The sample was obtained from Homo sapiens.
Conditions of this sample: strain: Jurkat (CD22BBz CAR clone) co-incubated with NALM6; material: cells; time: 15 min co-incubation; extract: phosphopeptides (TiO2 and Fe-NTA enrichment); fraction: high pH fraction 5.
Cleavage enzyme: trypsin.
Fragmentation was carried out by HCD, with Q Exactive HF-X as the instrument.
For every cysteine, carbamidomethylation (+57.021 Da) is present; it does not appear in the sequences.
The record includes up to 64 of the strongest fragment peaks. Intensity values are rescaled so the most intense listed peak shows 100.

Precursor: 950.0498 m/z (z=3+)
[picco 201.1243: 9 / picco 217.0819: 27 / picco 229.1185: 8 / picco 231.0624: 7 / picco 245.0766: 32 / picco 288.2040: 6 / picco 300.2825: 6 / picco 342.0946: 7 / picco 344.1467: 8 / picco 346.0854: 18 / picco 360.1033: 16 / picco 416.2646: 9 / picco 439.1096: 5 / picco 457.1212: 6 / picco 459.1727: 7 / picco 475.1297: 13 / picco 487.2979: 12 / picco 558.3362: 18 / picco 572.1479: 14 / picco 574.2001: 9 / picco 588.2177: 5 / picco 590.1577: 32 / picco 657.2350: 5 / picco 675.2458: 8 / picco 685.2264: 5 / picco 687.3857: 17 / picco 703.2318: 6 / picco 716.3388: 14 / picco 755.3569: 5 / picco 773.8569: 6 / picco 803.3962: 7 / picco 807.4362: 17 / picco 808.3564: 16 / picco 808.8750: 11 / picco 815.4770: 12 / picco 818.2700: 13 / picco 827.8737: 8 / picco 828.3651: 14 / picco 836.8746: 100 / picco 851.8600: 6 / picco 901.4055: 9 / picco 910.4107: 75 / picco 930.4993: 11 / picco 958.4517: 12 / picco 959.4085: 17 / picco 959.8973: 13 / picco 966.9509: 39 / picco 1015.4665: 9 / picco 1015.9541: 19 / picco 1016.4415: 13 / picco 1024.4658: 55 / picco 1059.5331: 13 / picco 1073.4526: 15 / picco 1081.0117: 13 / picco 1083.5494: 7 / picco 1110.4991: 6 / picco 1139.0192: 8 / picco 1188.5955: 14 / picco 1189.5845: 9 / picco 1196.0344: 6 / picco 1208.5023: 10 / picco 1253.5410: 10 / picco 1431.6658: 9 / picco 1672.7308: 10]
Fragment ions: 288.2040 [y2 +LR], 416.2646 [y3 +Q], 487.2979 [y4 +A], 558.3362 [y5 +A], 687.3857 [y6 +E], 815.4770 [y7 +K], 930.4993 [y8 +D], 1059.5331 [y9 +E], 1188.5955 [y10 +E], 1431.6658 [y12 +NE], 716.3388 [y12++], 773.8569 [y13++ +D], 959.4085 [y16++ +FGS[Phospho]], 1015.9541 [y17++ +L], 1073.4526 [y18++ +D], 245.0766 [b2 +DE], 360.1033 [b3 +D], 475.1297 [b4 +D], 590.1577 [b5 +D], 703.2318 [b6 +I], 818.2700 [b7 +D], 808.3564 [y14-H3PO4++], 1672.7308 [y15-H3PO4], 836.8746 [y15-H3PO4++], 910.4107 [y16-H3PO4++], 966.9509 [y17-H3PO4++], 1024.4658 [y18-H3PO4++], 1081.0117 [y19-H3PO4++], 1196.0344 [y21-H3PO4++], 1253.5410 [y22-H3PO4++], 342.0946 [b3-H2O], 457.1212 [b4-H2O], 572.1479 [b5-H2O], 685.2264 [b6-H2O], 217.0819 [a2], 675.2458 [a6], 201.1243 [internal DI-CO], 229.1185 [internal DI], 231.0624 [internal DD], 344.1467 [internal DDI], 346.0854 [internal DDD], 459.1727 [internal DDDI]
Likeliest peptide: DEDDDIDLFGS[Phospho]DNEEEDKEAAQLR [0.99]
Intensity explained: 79%
Backbone bonds with an ion: 18 of 23
Protein match: Elongation factor 1-delta (EEF1D, P29692)